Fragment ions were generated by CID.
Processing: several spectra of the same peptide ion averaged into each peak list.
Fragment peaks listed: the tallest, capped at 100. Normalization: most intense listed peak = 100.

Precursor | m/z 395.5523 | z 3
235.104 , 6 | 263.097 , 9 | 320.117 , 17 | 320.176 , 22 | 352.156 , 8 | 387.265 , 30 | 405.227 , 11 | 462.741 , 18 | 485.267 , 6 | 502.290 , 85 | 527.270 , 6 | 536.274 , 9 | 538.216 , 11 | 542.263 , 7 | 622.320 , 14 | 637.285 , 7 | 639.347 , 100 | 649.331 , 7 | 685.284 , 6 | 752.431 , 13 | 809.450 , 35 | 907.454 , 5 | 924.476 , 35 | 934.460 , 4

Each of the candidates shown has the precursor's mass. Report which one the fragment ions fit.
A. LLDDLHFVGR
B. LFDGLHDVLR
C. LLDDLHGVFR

(B)
Compare the matched b and y ions: 1 for A, 10 for B and 1 for C.

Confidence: 0.99
Annotation: 639.35 y5+; 502.29 y4+; 809.45 y7+; 924.48 y8+; 387.27 y3+; 320.18 y5++; 462.74 y8++; 320.12 internal FDG; 622.32 y5-NH3+; 752.43 y6+; 405.23 y7++; 263.10 internal FD; 536.27 y9++; 352.16 internal HDV; 235.10 internal FD-CO; 485.27 y4-NH3+; 527.27 y9-H2O++; 907.45 y8-NH3+